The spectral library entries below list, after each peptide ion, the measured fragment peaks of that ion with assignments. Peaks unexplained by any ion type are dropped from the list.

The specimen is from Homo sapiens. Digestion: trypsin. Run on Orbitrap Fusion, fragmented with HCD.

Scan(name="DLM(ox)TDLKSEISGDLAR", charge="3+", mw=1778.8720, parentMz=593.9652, data=[(1075.582, 11, "y_10"), (1049.486, 10, "b_9"), (1031.476, 6, "b_9-H2O"), (947.484, 44, "y_9"), (860.453, 13, "y_8"), (776.390, 18, "y_14 2+"), (744.396, 8, "y_14-CH4SO 2+"), (731.408, 20, "y_7"), (702.875, 10, "y_13 2+"), (618.325, 61, "y_6"), (538.293, 8, "y_10 2+"), (531.288, 20, "y_5"), (376.154, 7, "b_3"), (359.242, 14, "y_3"), (229.119, 24, "b_2"), (201.124, 100, "a_2"), (175.120, 35, "y_1")])
Assignment confidence: 99%